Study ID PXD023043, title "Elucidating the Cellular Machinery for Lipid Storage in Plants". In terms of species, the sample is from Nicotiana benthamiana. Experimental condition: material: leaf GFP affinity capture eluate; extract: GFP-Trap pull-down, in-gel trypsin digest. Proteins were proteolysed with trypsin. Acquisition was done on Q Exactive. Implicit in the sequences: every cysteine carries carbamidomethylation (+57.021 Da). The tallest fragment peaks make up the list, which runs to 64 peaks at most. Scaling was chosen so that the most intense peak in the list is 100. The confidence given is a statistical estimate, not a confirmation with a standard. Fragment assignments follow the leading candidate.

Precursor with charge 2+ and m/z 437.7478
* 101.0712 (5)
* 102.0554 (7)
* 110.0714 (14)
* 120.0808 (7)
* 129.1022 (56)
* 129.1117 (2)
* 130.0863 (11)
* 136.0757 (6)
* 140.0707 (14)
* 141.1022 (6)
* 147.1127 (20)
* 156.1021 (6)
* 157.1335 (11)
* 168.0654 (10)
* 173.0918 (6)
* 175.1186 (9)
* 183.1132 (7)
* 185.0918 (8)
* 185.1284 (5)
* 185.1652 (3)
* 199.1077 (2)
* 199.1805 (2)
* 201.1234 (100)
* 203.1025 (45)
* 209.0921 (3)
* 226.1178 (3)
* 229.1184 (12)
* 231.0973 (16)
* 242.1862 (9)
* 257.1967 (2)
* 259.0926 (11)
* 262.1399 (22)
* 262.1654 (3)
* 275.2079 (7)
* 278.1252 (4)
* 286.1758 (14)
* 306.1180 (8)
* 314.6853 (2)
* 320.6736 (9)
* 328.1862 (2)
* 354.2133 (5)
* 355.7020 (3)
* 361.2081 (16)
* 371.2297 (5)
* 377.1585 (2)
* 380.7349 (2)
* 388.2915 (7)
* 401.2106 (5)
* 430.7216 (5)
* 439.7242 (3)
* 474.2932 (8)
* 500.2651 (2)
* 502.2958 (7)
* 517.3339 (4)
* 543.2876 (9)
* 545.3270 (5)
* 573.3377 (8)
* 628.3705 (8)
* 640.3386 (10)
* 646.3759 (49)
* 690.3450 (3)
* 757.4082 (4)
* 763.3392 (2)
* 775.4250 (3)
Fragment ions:
mz,ion
102.0554,immonium E
129.1022,y1-H2O
130.0863,y1-NH3
147.1127,y1
201.1234,a2
229.1184,b2
257.1967,y2-H2O
275.2079,y2
314.6853,y5-H2O++
371.2297,y6-H2O++
388.2915,y3
517.3339,y4
628.3705,y5-H2O
646.3759,y5
Proposed peptide: DIEELKK
Match probability: 0.65
Next best: VEEELKK - 0.20; another sequence or form - 0.15
The fragments do not clearly separate these candidates.